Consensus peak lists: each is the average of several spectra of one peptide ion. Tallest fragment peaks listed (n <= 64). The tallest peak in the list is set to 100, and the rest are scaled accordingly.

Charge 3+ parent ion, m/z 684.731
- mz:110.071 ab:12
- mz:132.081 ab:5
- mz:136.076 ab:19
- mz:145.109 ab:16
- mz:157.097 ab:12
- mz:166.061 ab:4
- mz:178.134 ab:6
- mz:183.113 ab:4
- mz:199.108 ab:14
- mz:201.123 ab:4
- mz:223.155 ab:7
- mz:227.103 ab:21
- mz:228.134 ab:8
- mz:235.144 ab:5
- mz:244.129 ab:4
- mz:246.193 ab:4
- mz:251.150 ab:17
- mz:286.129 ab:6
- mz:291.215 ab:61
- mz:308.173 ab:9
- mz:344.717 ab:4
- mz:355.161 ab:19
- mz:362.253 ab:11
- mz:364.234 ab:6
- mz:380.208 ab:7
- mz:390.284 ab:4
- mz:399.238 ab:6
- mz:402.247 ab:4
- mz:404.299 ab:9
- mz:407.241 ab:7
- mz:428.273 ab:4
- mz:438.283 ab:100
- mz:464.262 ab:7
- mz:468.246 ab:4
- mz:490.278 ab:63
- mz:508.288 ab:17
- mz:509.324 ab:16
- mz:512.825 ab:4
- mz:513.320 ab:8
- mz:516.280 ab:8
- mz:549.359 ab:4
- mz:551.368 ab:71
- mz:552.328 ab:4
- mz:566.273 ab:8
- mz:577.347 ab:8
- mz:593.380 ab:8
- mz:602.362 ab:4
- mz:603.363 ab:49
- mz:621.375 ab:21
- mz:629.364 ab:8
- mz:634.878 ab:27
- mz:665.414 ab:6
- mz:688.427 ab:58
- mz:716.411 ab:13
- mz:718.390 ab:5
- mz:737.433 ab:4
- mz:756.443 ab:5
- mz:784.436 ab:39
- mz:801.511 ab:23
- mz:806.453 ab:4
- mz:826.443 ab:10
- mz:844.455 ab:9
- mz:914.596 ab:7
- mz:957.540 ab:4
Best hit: [iTRAQ4plex]-YVTIYPEQIIHLFK[iTRAQ4plex] (prob. 99%)
Formula: C95[13C]6H154N20[15N]2O23
Theoretical neutral mass: 2051.1699 Da
Matched intensity: 79%
Residues the ladder does not order: P6-Q8
Assigned peaks: 438.28 = y(2), 551.37 = y(3), 490.28 = b(3)-H2O, 291.22 = y(1), 688.43 = y(4), 603.36 = b(4)-H2O, 784.44 = b(5), 634.88 = y(9) 2+, 801.51 = y(5), 621.38 = b(4), 227.10 = PE internal, 355.16 = PEQ internal, 136.08 = immonium Y, 251.15 = IH internal, 508.29 = b(3), 145.11 = intact tag, 199.11 = PE-CO internal, 716.41 = y(10) 2+, 110.07 = immonium H, 308.17 = b(1), 593.38 = a(4), 577.35 = y(8)-H2O 2+, 513.32 = y(7)-NH3 2+, 407.24 = b(2), 914.60 = y(6), 223.16 = IH-CO internal, 364.23 = IIH internal, 756.44 = a(5), 718.39 = PEQIIH internal, 468.25 = PEQI internal, 183.11 = VT-H2O internal, 344.72 = y(4) 2+, 201.12 = VT internal

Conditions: The sample comes from Plasmodium falciparum. The data were collected using HCD fragmentation.